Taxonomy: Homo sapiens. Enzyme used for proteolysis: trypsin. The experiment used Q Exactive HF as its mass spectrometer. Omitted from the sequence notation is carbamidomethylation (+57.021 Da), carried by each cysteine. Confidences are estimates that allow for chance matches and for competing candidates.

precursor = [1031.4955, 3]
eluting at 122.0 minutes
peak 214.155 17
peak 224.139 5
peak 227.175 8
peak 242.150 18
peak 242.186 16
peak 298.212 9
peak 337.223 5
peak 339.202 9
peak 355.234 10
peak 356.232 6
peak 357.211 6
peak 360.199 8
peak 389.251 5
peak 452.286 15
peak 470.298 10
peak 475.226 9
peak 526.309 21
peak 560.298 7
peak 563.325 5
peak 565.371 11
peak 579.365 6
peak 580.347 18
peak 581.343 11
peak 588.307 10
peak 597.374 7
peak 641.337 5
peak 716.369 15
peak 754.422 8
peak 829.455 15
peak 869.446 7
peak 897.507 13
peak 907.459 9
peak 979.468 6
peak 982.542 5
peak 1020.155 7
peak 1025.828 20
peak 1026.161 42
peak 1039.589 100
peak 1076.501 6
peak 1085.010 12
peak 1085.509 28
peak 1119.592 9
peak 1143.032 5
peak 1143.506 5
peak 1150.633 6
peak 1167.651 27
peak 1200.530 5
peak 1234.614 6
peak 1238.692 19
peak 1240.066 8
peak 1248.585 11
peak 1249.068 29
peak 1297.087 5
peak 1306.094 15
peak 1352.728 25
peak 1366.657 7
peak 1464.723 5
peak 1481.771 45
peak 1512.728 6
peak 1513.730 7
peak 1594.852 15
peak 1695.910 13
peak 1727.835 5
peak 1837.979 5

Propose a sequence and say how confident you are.
QILKNPDDPDMVDVFMDHLDIDHNKK
Confidence: 99%

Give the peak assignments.
214.155 is a2 | 224.139 is b2-H2O | 242.150 is b2 | 337.223 is b3-H2O | 339.202 is b6-NH3 2+ | 355.234 is b3 | 356.232 is internal LKN | 389.251 is y3 | 526.309 is y4 | 560.298 is y9 2+ | 579.365 is b5-H2O | 580.347 is b5-NH3 | 597.374 is b5 | 641.337 is y5 | 754.422 is y6 | 869.446 is y7 | 907.459 is b8-NH3 | 982.542 is y8 | 1025.828 is precursor-NH3 3+ | 1026.161 is precursor-NH3 3+ M+1 | 1076.501 is y18-NH3 2+ | 1085.010 is y18 2+ | 1085.509 is y18 2+ M+1 | 1119.592 is y9 | 1234.614 is y10 | 1240.066 is y21-NH3 2+ | 1297.087 is y22-NH3 2+ | 1366.657 is b12 | 1512.728 is y12 | 1513.730 is y12 M+1 | 1727.835 is b15

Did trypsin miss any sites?
2, after K4 and K25.